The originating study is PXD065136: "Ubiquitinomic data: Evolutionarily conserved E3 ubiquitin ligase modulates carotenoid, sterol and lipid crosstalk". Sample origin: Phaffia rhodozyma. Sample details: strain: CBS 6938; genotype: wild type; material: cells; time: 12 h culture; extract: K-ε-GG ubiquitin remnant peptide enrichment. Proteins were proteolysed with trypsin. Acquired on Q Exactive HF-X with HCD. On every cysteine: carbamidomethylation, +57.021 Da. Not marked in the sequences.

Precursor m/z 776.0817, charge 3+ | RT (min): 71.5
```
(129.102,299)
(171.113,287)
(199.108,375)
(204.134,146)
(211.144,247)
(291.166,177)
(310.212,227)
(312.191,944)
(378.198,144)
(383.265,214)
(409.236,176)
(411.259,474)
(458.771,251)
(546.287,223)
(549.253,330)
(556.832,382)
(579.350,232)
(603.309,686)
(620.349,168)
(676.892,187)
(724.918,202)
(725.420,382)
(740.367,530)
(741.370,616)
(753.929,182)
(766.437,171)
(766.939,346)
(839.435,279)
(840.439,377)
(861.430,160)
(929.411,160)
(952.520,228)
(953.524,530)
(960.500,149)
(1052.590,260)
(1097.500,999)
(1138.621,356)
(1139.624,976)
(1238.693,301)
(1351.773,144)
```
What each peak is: y(7) 929.411; y(9) 1097.500; y(9)^2+ 549.253; b(2) 171.113; b(8)^2+ 409.236; b(9)^2+ 458.771; b(11)-H2O^2+ 556.832; b(18)-NH3^2+ 960.500; internal-ITVP 411.259
Peptide call: LGKPVNHAVITVPAYFNDSQR [more likely than not, 80%]; alternatively something unlisted [less likely, 20%]